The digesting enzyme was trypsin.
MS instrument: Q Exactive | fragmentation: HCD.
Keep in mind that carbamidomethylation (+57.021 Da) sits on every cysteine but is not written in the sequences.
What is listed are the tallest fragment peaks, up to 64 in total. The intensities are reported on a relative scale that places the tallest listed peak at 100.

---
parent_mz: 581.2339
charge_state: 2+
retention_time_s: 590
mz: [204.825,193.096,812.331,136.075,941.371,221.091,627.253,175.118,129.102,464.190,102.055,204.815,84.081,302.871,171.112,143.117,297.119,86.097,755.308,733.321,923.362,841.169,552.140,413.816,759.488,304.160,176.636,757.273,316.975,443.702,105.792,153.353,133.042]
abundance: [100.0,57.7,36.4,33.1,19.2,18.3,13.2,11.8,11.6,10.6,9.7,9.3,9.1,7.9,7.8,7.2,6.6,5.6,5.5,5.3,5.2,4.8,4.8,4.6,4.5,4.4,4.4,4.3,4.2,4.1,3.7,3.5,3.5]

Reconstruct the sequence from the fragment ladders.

The precursor's neutral mass is 1160.453 Da, given m/z 581.2339 and charge 2+.

The y-ion series, read from the C-terminus, with a start of 19.018 (water plus a proton):
y1 175.118: +156.100 = R
y2 304.160: +129.042 = E
y3 464.190: +160.030 = C(+57.02)
y4 627.253: +163.063 = Y
y5 755.308: +128.055 = Q
y6 812.331: +57.023 = G
y7 941.371: +129.040 = E
Delta mass, final y ion to intact peptide (MH+): 220.09 = possibly G + Y

The steps fix {220.09}EGQYCER, where a mass stands for residues that they leave open.

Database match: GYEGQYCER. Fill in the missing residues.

The gap of 220.09 is GY, calculated 220.085.
The whole peptide comes to 1160.456 Da, against 1160.453 measured.

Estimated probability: 99%
Fragment annotation: 175.118 y1 | 304.160 y2 | 464.190 y3 | 627.253 y4 | 755.308 y5 | 812.331 y6 | 941.371 y7 | 221.091 b2 | 923.362 y7-H2O | 193.096 a2 | 102.055 imm(E) | 133.042 imm(C(cam)) | 136.075 imm(Y)